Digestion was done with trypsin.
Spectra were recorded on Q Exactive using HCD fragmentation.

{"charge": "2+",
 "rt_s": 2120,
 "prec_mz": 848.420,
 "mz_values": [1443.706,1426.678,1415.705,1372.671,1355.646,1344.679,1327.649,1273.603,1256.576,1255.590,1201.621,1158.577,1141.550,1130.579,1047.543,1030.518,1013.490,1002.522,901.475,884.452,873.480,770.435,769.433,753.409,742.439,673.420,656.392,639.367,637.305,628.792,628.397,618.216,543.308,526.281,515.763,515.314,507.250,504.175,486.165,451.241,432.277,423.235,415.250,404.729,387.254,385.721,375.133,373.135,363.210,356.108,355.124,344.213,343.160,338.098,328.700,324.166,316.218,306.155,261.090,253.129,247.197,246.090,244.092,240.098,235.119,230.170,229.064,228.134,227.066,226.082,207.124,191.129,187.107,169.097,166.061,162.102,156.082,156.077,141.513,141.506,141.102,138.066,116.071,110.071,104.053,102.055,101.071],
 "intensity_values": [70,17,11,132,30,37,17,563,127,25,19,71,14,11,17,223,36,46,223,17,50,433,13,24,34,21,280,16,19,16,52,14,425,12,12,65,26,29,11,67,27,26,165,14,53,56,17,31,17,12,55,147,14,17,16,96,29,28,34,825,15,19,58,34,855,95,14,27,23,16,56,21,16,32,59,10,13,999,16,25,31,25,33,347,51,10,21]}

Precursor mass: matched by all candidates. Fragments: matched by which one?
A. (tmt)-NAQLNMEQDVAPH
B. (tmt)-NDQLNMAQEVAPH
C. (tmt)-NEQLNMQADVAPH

A ((tmt)-NAQLNMEQDVAPH). Matched b and y ion counts: 15 for A, 8 for B and 9 for C.

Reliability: firm, 99%
Fragment assignments: 156.077 y1, 253.129 y2, 324.166 y3, 423.235 y4, 344.213 b1, 415.250 b2, 543.308 b3, 656.392 b4, 770.435 b5, 901.475 b6, 1030.518 b7, 1158.577 b8, 1273.603 b9, 1372.671 b10, 1443.706 b11, 138.066 y1-H2O, 235.119 y2-H2O, 306.155 y3-H2O, 526.281 b3-NH3, 639.367 b4-NH3, 753.409 b5-NH3, 884.452 b6-NH3, 1013.490 b7-NH3, 1141.550 b8-NH3, 1255.590 b9-H2O, 1256.576 b9-NH3, 1355.646 b10-NH3, 1426.678 b11-NH3, 316.218 a1, 387.254 a2, 515.314 a3, 628.397 a4, 742.439 a5, 873.480 a6, 1002.522 a7, 1130.579 a8, 1344.679 a10, 1415.705 a11, 141.102 internal AP-CO, 169.097 internal AP, 228.134 internal LN, 244.092 internal QD, 246.090 internal NM, 261.090 internal ME, 343.160 internal QDV, 355.124 internal EQD-H2O, 373.135 internal EQD, 375.133 internal NME, 504.175 internal MEQD, 101.071 immonium Q, 102.055 immonium E, 104.053 immonium M, 110.071 immonium H, 230.170 cleaved tag